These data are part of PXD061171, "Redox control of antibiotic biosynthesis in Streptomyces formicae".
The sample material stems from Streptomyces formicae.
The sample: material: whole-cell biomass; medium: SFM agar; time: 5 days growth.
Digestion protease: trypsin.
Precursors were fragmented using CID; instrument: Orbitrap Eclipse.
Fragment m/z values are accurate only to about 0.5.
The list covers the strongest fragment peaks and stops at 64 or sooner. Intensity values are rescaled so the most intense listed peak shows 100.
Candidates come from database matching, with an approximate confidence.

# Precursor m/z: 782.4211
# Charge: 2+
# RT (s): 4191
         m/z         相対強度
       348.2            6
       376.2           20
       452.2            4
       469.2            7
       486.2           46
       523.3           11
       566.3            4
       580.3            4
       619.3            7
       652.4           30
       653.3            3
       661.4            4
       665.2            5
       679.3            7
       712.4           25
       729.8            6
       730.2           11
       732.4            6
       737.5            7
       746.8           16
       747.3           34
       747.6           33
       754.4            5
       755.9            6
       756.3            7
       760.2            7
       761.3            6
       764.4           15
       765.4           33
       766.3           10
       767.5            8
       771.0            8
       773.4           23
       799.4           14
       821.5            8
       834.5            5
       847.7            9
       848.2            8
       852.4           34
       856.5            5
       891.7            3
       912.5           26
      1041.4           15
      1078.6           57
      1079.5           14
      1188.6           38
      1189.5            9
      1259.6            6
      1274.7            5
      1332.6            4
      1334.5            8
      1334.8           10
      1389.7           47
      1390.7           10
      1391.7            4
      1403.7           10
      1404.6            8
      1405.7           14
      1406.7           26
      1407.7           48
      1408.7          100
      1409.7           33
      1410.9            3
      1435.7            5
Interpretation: (+304.21)-AFELSPEPVDR
Confidence: very high, 99%
PTMs: a TMTpro tag on the N-terminus; Chemical formula: C64[13C]7H111N15[15N]2O22; Monoisotopic mass: 1562.8265 Da; Error: +0.7 ppm; Source protein: 2-oxoadipate dioxygenase/decarboxylase (KY5_7873c, A0A291QME2); Residues: 186-196; Measured neutral mass: 1562.828 Da
Annotation: a(1) at 348.2 | b(1) at 376.2 | y(4)-17 at 469.2 | y(4) at 486.2 | b(2) at 523.3 | b(3) at 652.4 | b(3) iso1 at 653.3 | y(6) at 712.4 | a(4) at 737.5 | b(4) at 765.4 | b(4) iso1 at 766.3 | parent-18^2 at 773.4 | y(7) at 799.4 | b(5)-18 at 834.5 | b(5) at 852.4 | y(8) at 912.5 | y(9) at 1041.4 | b(7) at 1078.6 | b(7) iso1 at 1079.5 | y(10) at 1188.6 | y(10) iso1 at 1189.5 | b(9) at 1274.7 | b(10) at 1389.7 | b(10) iso1 at 1390.7